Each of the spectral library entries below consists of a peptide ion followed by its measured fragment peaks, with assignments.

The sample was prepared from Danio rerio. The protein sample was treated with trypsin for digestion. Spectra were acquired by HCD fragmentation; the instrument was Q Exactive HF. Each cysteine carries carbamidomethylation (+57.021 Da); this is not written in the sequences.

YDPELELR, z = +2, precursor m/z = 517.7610
110.072	21	?
120.081	98	?
129.103	45	?
130.087	13	?
136.076	81	imm. Y
143.119	9	?
147.113	26	?
157.134	7	?
158.093	7	y1-NH3
159.092	8	?
165.103	27	?
171.114	7	?
173.129	10	?
175.119	32	y1
178.053	8	?
183.150	9	?
185.166	14	?
187.145	68	?
191.119	8	?
199.108	28	?
199.181	13	?
201.124	11	?
203.119	22	?
207.113	11	?
213.374	23	?
215.141	12	?
226.155	9	?
227.103	27	?
227.176	7	?
233.093	21	?
240.136	7	?
244.167	47	?
251.098	27	?
251.127	8	?
258.146	11	?
270.110	15	?
275.172	9	?
279.098	19	b2
288.203	29	y2
378.717	100	y6++
401.219	6	?
417.245	10	y3
466.742	12	?
470.261	9	?
489.265	30	?
530.332	44	y4
565.310	8	?
592.288	7	?
593.292	7	?
617.370	9	?
652.337	19	?
659.375	43	y5
705.372	7	?
715.416	7	?
728.440	26	?
755.394	15	?
756.425	94	y6
807.407	7	?
818.426	8	?
819.428	24	?
835.425	15	?
886.442	8	?
888.452	16	?
937.462	17	?
Est. probability: 99%

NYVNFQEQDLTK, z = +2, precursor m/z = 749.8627
110.072	7	?
111.002	4	?
120.082	11	imm. F
129.103	16	y1-H2O
130.087	9	y1-NH3
136.076	30	imm. Y
146.061	6	?
147.113	14	y1
159.113	5	?
175.120	7	?
183.189	4	?
187.108	5	?
212.106	6	?
212.957	30	?
214.119	9	VN internal
228.134	4	?
233.094	11	?
235.146	7	?
245.113	9	?
248.162	12	y2
250.119	100	a2
258.149	4	?
278.114	46	b2
318.180	5	?
359.172	9	b3-H2O
361.245	7	y3
377.183	31	b3
390.181	5	NFQ internal
476.272	6	y4
522.267	6	?
604.335	11	y5
652.338	4	?
715.382	5	?
733.368	20	y6
762.319	5	?
843.415	8	y7-H2O
861.252	5	?
861.424	23	?
932.206	7	?
969.462	7	?
972.478	5	?
974.454	6	?
1008.501	23	y8
1095.522	5	?
1105.527	13	y9-NH3
1122.545	59	y9
1133.495	9	?
1221.619	36	y10
Est. probability: 99%

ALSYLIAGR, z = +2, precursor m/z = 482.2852
110.072	37	?
120.081	48	?
129.102	46	?
130.066	12	?
130.087	13	?
136.076	46	imm. Y
143.118	15	?
145.097	14	?
147.112	24	?
151.940	11	?
157.134	76	a2
170.060	13	?
173.129	18	?
175.119	48	y1
185.129	22	b2
199.180	14	?
221.104	100	?
223.108	30	?
237.126	16	?
238.127	19	?
254.149	11	b3-H2O
278.123	12	?
301.424	13	?
301.454	13	?
303.178	26	y3
328.955	12	?
395.206	21	?
396.207	21	?
416.261	43	y4
423.218	20	?
425.210	11	?
441.579	13	?
447.247	46	?
447.583	27	?
447.918	14	?
471.286	11	?
493.636	12	?
495.275	18	?
526.295	17	?
529.346	43	y5
543.275	13	?
652.345	14	?
653.340	17	?
692.410	20	y6
779.443	93	y7
782.196	12	?
950.102	12	?
Est. probability: 99%

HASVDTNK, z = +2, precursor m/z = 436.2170
110.072	100	imm. H
129.103	71	y1-H2O
130.087	20	y1-NH3
147.113	29	y1
176.490	9	?
181.109	40	a2
183.811	9	?
189.382	9	?
190.252	9	?
209.104	82	b2
210.104	9	?
213.689	47	?
226.119	19	?
230.123	11	?
236.069	10	?
244.130	16	y2-NH3
261.160	12	y2
301.124	12	?
307.994	41	?
311.063	20	?
362.204	24	y3
377.194	9	b4-H2O
510.230	30	b5
593.268	10	b6-H2O
663.334	32	y6
734.367	29	y7
Est. probability: 99%

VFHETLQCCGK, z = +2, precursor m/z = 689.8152
110.072	48	imm. H
120.081	14	imm. F
129.103	27	y1-H2O
130.086	8	y1-NH3
133.043	5	imm. C(cam)
138.066	4	?
141.102	7	?
147.113	22	y1
175.118	6	?
186.123	5	y2-H2O
204.135	11	y2
219.150	20	a2
228.135	4	?
239.113	6	HE-CO internal
240.134	4	?
243.134	4	?
247.144	4	b2
249.098	6	HE-H2O internal
258.145	17	?
267.109	23	HE internal
268.109	4	?
272.176	6	?
276.156	29	?
285.134	12	FH internal
294.179	5	?
300.171	17	?
301.430	5	?
340.211	4	?
364.164	15	y3
366.193	5	b3-H2O
384.203	39	b3
391.182	42	?
414.175	5	FHE internal
415.197	18	?
477.242	4	?
513.249	14	b4
524.195	25	y4
544.238	8	?
548.734	6	?
557.742	12	y9-H2O++
566.749	100	y9++
574.306	4	?
577.264	17	?
596.282	5	b5-H2O
609.299	4	?
614.287	7	b5
626.320	6	?
628.258	4	?
635.233	10	y5-NH3
640.281	23	y10++
652.256	13	y5
671.332	5	?
672.319	13	?
680.807	7	parent-H2O++
709.369	4	b6-H2O
727.377	6	b6
765.337	16	y6
794.370	6	?
866.388	53	y7
977.411	10	y8-H2O
993.462	5	?
995.433	63	y8
1122.495	4	?
1132.491	26	y9
Est. probability: 99%